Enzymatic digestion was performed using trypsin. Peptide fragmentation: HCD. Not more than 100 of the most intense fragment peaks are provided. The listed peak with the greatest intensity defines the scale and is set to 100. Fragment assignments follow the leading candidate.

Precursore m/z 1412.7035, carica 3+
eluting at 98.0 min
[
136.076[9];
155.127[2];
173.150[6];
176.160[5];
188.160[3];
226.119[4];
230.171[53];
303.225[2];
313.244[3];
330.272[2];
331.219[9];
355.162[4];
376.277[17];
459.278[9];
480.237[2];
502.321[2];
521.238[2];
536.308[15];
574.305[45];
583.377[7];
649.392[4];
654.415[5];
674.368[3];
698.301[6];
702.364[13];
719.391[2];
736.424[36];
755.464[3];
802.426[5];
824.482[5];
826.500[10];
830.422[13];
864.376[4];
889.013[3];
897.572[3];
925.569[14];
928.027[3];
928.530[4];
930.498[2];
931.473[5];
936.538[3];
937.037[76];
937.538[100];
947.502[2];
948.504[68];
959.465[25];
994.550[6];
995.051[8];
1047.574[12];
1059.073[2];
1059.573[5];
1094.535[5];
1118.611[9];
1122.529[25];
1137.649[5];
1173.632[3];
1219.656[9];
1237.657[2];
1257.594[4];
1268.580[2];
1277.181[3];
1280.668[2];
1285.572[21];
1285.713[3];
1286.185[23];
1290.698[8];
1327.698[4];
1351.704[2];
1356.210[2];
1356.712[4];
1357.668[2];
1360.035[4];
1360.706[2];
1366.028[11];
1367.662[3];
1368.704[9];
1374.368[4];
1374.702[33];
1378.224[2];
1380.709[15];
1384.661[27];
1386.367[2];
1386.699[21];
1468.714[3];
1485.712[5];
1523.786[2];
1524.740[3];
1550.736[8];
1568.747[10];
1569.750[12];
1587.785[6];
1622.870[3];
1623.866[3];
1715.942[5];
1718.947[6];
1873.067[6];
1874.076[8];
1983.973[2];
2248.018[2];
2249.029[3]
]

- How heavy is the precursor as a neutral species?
  4235.089 Da, found by subtracting 1.00728 from the m/z and multiplying the difference by 3.

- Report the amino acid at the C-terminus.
  Lysine [K].

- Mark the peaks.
  376.277 [y1], 536.308 [y2], 649.392 [y3], 736.424 [y4], 948.504 [y6], 1047.574 [y7], 1118.611 [y8], 1219.656 [y9], 1290.698 [y10], 824.482 [y11²⁺], 1873.067 [y13], 937.037 [y13²⁺], 994.550 [y14²⁺], 1059.073 [y15²⁺], 331.219 [b1], 459.278 [b2], 574.305 [b3], 702.364 [b4], 830.422 [b5], 959.465 [b6], 1122.529 [b7], 1384.661 [b9], 1485.712 [b10], 719.391 [y4-NH3], 930.498 [y6-H2O], 931.473 [y6-NH3], 928.027 [y13-H2O²⁺], 928.530 [y13-NH3²⁺], 1277.181 [y20-NH3²⁺], 1568.747 [b11-H3PO4], 1550.736 [b23-H2O²⁺], 303.225 [a1], 674.368 [a4], 802.426 [a5], 1094.535 [a7], 226.119 [PQ internal], 355.162 [PGAE internal], 583.377 [PQK(+229.16) internal], 654.415 [PQK(+229.16)A internal], 755.464 [PQK(+229.16)AT internal], 826.500 [PQK(+229.16)ATA internal], 136.076 [immonium Y], 230.171 [intact tag], 937.538 [y13²⁺ M+1], 995.051 [y14²⁺ M+1], 1059.573 [y15²⁺ M+1], 1569.750 [b11-H3PO4 M+1], 1874.076 [y13 M+1]

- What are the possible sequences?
  (+229.16)-TQDQQEYYVTT(+79.97)PGAEVEDPQK(+229.16)ATAVPDSLC(+57.02)K(+229.16) (0.98)